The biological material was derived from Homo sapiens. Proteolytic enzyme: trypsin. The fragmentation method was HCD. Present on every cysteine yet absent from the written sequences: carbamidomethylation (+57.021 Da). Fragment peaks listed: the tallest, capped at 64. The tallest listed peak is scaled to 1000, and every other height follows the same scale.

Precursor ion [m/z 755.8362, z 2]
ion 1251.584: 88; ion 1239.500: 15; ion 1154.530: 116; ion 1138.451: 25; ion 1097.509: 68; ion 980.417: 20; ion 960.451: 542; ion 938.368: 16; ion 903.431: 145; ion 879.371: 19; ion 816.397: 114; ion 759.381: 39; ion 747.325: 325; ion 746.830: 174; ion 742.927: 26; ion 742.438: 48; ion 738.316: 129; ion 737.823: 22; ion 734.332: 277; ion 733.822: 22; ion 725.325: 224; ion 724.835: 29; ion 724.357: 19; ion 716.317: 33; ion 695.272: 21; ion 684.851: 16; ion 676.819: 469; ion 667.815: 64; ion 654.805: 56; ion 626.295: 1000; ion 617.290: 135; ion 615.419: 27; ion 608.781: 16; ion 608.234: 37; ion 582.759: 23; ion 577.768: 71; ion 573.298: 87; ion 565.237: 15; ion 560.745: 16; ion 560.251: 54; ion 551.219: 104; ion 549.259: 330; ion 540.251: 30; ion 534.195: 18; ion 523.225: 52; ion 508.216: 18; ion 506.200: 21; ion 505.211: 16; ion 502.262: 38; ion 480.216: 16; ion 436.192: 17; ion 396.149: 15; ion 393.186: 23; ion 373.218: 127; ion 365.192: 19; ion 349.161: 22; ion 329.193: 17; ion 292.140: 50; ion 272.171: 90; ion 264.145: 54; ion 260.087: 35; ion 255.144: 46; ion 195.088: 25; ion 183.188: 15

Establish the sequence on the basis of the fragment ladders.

A precursor at m/z 755.8362 with charge 2+ means a neutral mass of 1509.658 Da.

In the y series, reading runs from the C-terminus and begins at water plus a proton (19.018):
y2 272.171: +253.153 = a gap that fits P + R (order open)
y3 373.218: +101.047 = T
y4 502.262: +129.044 = E
y5 573.298: +71.036 = A
y6 759.381: +186.083 = W
y7 816.397: +57.016 = G
y8 903.431: +87.034 = S
y9 960.451: +57.020 = G
y10 1097.509: +137.058 = H
y11 1154.530: +57.021 = G
y12 1251.584: +97.054 = P
Going from the last y ion to the whole peptide (MH+): 259.08 = a gap that fits C(+57.02) + V, or M + Q (order open)

b series, reading in from the N-terminus, initial value a proton (1.007):
b2 260.087: +259.080 = a gap that fits C(+57.02) + V, or M + Q (order open)
b? 551.219: +291.132 = a gap that fits Q + Y (order open)
b? 608.234: +57.015 = G
b? 695.272: +87.038 = S
b? 938.368: +243.096 = a gap that fits D + Q, or E + N, or G + W (order open)
b? 1138.451: +200.083 = a gap that fits A + E (order open)
b? 1239.500: +101.049 = T
Difference between MH+ less water and the last b ion: 253.15 = a gap that fits P + R (order open)

So far the sequence reads (259.080 Da)PGHGSGWAET(253.153 Da), with masses in place of the unread parts.

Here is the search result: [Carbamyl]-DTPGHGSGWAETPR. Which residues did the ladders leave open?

[Carbamyl]-DT weighs 259.080, for the gap of 259.080.
PR weighs 253.154, for the gap of 253.153.
Total: 1509.660 Da calculated, 1509.658 Da from the precursor.

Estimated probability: 99%
Ions assigned: 272.171: y2, 373.218: y3, 502.262: y4, 573.298: y5, 759.381: y6, 816.397: y7, 903.431: y8, 960.451: y9, 1097.509: y10, 549.259: y10++, 1154.530: y11, 577.768: y11++, 1251.584: y12, 626.295: y12++, 676.819: y13++, 260.087: b2, 551.219: b5, 608.234: b6, 695.272: b7, 938.368: b9, 505.211: b10++, 1138.451: b11, 1239.500: b12, 255.144: y2-NH3, 540.251: y10-H2O++, 617.290: y12-H2O++, 667.815: y13-H2O++, 396.149: b4-H2O, 523.225: a5, 746.830: prec-H2O++, 747.325: prec-NH3++, 195.088: int GH, 292.140: int PGH, 349.161: int PGHG, 393.186: int TPGH, 436.192: int PGHGS